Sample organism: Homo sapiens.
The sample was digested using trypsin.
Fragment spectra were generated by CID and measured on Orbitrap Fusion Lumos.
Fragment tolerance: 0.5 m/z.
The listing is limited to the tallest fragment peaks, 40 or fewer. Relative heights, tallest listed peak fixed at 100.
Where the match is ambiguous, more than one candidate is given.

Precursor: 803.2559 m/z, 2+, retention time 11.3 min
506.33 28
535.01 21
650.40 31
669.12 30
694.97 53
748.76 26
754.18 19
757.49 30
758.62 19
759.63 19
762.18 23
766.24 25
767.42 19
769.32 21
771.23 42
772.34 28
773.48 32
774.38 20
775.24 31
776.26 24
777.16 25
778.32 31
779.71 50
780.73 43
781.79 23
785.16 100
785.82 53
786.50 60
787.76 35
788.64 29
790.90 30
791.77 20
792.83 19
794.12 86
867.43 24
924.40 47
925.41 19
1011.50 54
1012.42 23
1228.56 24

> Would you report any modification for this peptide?
Yes, as follows: carbamidomethylation on C2, carbamidomethylation on C3, carbamidomethylation on C5, carbamidomethylation on C9 and carbamidomethylation on C13.

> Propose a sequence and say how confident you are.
{"GC(cam)C(cam)GC(cam)SGGC(cam)GSGC(cam)GGR": 0.99}

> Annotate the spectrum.
794.12: precursor-H2O++ | 1011.50: y11+ | 694.97: y14++ | 924.40: y10+ | 650.40: y7+ | 778.32: b8-H2O+ | 506.33: y5+ | 1228.56: y13+ | 867.43: y9+ | 1012.42: y11+ isotope | 925.41: y10+ isotope

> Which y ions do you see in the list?
y5, y7, y9, y10, y11, y13 and y14.